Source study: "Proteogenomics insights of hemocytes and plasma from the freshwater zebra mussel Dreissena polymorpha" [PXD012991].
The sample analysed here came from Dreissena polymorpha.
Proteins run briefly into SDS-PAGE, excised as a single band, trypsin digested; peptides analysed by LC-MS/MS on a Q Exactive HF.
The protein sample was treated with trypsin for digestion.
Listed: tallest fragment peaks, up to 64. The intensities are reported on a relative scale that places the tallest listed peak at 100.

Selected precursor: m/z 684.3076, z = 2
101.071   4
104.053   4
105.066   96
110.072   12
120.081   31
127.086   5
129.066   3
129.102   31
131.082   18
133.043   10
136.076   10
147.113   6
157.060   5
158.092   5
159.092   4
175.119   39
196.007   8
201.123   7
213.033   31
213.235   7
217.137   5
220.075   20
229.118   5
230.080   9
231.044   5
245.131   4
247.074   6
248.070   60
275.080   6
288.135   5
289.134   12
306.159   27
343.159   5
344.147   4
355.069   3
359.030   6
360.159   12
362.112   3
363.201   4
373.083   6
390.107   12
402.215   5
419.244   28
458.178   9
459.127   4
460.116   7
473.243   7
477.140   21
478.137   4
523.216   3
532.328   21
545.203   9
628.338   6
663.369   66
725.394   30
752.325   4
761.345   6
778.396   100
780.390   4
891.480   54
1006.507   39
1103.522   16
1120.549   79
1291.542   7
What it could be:
1. SC[+57.0215]NDIDMLIMR 99%
PTMs: carbamidomethylation on C2; Chemical formula: C54H94N16O19S3; Precursor mass error: -2.7 ppm; Explained intensity: 64%; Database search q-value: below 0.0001; Precursor neutral mass: 1366.601 Da; Stretches of unproven order: S1-C2
Fragment ions: 104.053 -> immonium M, 133.043 -> immonium C(cam), 158.092 -> y1-NH3, 175.119 -> y1, 201.123 -> internal DI-CO, 217.137 -> internal ML-CO, 220.075 -> a2, 229.118 -> internal DI, 245.131 -> internal ML, 247.074 -> internal DM, 248.070 -> b2, 275.080 -> internal C[+57.0215]N, 289.134 -> y2-NH3, 306.159 -> y2, 343.159 -> internal NDI, 344.147 -> internal DID, 360.159 -> internal IDM, 362.112 -> b3, 390.107 -> internal C[+57.0215]ND, 402.215 -> y3-NH3, 419.244 -> y3, 459.127 -> b4-H2O, 460.116 -> b4-NH3, 473.243 -> internal IDML, 477.140 -> b4, 532.328 -> y4, 663.369 -> y5, 778.396 -> y6, 891.480 -> y7, 1006.507 -> y8, 1103.522 -> y9-NH3, 1120.549 -> y9